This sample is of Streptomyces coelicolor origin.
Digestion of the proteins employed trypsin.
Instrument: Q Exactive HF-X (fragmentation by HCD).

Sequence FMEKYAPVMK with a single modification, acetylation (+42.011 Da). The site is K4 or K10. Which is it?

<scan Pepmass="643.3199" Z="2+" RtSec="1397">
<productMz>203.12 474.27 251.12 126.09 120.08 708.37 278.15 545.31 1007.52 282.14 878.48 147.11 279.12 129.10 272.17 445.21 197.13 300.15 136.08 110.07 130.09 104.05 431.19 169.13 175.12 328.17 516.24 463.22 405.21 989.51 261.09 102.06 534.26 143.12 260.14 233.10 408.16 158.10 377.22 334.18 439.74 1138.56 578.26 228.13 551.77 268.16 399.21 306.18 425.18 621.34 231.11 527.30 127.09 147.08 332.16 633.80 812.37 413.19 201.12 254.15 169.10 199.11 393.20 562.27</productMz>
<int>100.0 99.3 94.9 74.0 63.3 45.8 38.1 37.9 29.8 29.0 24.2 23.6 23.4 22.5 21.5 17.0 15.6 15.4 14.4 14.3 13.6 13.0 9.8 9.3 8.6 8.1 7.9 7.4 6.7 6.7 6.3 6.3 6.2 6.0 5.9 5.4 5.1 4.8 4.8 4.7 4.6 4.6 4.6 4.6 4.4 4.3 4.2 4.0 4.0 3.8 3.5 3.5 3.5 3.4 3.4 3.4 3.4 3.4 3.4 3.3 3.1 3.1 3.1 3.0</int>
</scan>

The modification is located at K4, i.e. FMEK[+42.0106]YAPVMK. K4 accounts for y2 at 278.15, y4 at 474.27 and y6 at 708.37, which K10 cannot do.

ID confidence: almost certain, 99%
Interpreted peaks: 102.06: immonium E, 104.05: immonium M, 120.08: immonium F, 126.09: immonium K(ac)-NH3, 129.10: y1-H2O, 130.09: y1-NH3, 136.08: immonium Y, 143.12: immonium K(ac), 147.11: y1, 169.10: internal AP, 169.13: internal PV-CO, 197.13: internal PV, 233.10: internal ME-CO, 251.12: a2, 260.14: y2-H2O, 261.09: internal ME, 268.16: internal APV, 278.15: y2, 279.12: b2, 282.14: internal EK[+42.0106]-H2O, 300.15: internal EK[+42.0106], 306.18: internal K[+42.0106]Y-CO, 328.17: internal PVM, 332.16: internal YAP, 334.18: internal K[+42.0106]Y, 377.22: y3, 399.21: internal APVM, 405.21: internal K[+42.0106]YA, 408.16: b3, 439.74: y7(2+), 445.21: internal EK[+42.0106]Y-H2O, 463.22: internal EK[+42.0106]Y, 474.27: y4, 534.26: internal EK[+42.0106]YA, 545.31: y5, 578.26: b4, 708.37: y6, 812.37: b6, 878.48: y7, 989.51: y8-H2O, 1007.52: y8, 1138.56: y9